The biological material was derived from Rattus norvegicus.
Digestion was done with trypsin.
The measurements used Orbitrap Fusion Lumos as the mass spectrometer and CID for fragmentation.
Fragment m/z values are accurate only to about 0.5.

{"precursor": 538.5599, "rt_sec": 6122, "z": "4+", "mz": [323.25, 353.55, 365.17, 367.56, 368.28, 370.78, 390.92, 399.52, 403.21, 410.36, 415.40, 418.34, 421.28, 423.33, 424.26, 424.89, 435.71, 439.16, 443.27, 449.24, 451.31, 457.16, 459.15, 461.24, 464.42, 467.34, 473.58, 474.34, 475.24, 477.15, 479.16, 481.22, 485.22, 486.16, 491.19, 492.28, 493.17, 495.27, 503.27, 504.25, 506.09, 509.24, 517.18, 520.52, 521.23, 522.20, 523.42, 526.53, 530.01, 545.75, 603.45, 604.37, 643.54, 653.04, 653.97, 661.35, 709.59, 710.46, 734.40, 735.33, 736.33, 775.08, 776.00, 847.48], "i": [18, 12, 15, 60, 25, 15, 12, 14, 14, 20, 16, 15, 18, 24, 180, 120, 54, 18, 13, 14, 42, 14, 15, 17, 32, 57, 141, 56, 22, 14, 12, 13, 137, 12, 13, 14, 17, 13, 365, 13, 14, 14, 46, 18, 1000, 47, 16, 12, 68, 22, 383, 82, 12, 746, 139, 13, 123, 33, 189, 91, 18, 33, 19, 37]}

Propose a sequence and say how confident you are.
(tmtpro)-LGQMIVDYEHPLK(tmtpro) (0.99)

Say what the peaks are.
y(8)^2: 653.04
b(3) or y(7)^2: 603.45
b(4): 734.40
b(5)^2: 424.26
y(9)^3 or b(6)^2: 473.58
y(9)^2: 709.59
b(4) isotope: 735.33
y(1): 451.31
b(5): 847.48
y(10)^2: 775.08
y(5)^2: 464.42
y(6)^2: 545.75

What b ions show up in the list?
b4 and b5.

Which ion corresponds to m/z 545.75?
m/z 545.75 is due to y(6)^2, that is, the last 6 residues (YEHPLK), charge 2+.

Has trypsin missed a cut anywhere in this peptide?
No missed sites.

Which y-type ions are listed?
y1, y5, y6, y8, y9 and y10.